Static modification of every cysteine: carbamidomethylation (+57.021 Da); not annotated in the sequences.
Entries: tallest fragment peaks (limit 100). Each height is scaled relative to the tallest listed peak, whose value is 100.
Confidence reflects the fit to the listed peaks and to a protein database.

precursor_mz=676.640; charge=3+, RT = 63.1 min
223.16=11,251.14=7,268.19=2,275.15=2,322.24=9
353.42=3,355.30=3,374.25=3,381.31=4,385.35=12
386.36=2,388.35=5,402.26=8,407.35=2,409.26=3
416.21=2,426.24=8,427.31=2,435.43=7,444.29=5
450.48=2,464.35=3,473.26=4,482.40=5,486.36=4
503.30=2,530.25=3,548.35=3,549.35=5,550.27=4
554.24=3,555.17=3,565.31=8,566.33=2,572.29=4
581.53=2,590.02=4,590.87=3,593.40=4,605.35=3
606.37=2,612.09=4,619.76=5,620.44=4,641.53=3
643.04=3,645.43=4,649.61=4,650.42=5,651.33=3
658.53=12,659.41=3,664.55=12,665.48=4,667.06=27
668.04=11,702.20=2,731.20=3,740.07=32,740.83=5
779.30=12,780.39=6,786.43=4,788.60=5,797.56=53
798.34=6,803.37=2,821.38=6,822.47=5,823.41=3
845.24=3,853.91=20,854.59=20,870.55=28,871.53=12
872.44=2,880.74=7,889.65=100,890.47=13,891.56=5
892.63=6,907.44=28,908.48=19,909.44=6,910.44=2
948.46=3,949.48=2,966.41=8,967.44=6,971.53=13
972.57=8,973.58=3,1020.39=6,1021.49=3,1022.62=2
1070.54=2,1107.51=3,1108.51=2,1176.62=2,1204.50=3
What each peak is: 549.35 [y4]; 740.07 [y12^2+]; 853.91 [y14^2+ +ID]; 889.65 [y15^2+ +A]; 251.14 [b2 +SY]; 322.24 [b3 +A]; 667.06 [b12-H2O^2+]; 223.16 [a2]; 797.56 [y13^2+ or b14^2+]
Candidates, best first: {"SYAIDPTYHNTSENPYR": "strong, 90%"}
Calculated mass: 2026.9021 Da | Bond coverage: 4 of 16 | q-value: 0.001 | Source protein: Uncharacterized protein (CGI_10024715, K1RFL9) | Neutral mass: 2026.898 Da | Residues the ladder does not order: S1-Y2, I4-D5, P6-E13, N14-R17

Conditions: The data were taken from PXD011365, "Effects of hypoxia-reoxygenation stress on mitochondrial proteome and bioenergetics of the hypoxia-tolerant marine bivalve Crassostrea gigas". Sample from Magallana gigas. Recorded for this sample: material: gill mitochondria; extract: phosphoprotein-enriched mitochondrial proteins. The proteins had been digested by trypsin. Fragmentation by CID. Low-resolution MS/MS; allow 0.5 m/z on fragment masses.